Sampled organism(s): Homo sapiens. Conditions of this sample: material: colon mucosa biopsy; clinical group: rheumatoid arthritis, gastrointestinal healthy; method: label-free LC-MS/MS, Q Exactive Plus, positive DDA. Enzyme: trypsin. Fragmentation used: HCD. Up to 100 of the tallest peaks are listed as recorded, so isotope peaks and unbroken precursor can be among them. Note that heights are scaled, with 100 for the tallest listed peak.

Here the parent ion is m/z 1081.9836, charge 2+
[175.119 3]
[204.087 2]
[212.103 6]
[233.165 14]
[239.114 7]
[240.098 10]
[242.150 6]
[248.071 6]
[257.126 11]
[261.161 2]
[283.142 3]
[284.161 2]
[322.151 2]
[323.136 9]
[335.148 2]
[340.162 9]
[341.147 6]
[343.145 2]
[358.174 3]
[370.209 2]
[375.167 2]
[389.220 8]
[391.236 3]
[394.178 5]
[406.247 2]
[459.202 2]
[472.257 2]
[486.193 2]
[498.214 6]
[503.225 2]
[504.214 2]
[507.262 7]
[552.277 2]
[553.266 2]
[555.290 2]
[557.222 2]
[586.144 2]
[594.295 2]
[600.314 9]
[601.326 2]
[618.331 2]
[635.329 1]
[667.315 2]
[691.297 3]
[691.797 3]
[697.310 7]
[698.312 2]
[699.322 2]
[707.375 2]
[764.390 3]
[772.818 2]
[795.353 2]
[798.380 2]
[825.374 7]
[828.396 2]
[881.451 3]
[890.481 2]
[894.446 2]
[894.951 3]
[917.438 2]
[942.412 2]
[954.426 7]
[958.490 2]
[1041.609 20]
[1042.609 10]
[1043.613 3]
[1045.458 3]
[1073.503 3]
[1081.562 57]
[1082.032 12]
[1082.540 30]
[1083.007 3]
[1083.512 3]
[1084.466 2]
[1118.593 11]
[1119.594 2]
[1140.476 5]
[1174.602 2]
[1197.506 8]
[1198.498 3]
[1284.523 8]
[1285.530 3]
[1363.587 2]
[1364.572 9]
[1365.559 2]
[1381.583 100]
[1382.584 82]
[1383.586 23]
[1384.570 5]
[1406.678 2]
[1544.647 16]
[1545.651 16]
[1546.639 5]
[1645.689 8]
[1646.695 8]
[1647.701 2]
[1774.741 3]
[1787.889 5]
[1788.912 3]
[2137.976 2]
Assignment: FIQQTYPSGGEEQAQYC(+57.02)R with an M+1 precursor
Assignment confidence: 0.90
Not ruled out: -
Elemental formula: C93H136N26O32S
Calculated mass: 2160.9535 Da
Backbone bonds with an ion: 14 of 17
Protein match: Programmed cell death 6-interacting protein (PDCD6IP, Q8WUM4)
Protein positions: 24-41
Species: Homo sapiens
Precursor neutral mass: 2161.953 Da (M+1 peak)
Order taken from the database: F1-I2, G10-E11, A14-Q15
Annotated peaks: 175.12 = y1; 335.15 = y2; 498.21 = y3; 697.31 = y5; 825.37 = y6; 954.43 = y7; 1140.48 = y9; 1197.51 = y10; 1284.52 = y11; 1381.58 = y12; 691.30 = y12 2+; 1544.65 = y13; 772.82 = y13 2+; 1645.69 = y14; 261.16 = b2; 389.22 = b3; 618.33 = b5; 1363.59 = y12-H2O; 1364.57 = y12-NH3; 942.41 = y16-H2O 2+; 600.31 = b5-H2O; 233.17 = a2; 242.15 = int(IQ); 257.13 = int(QQ); 340.16 = int(QQT-H2O); 358.17 = int(QQT); 370.21 = int(IQQ); 557.22 = int(PSGGEE); 691.80 = y12 2+ isotope; 698.31 = y5 isotope; 1285.53 = y11 isotope; 1382.58 = y12 isotope; 1383.59 = y12 2nd isotope; 1545.65 = y13 isotope; 1646.70 = y14 isotope; 1647.70 = y14 2nd isotope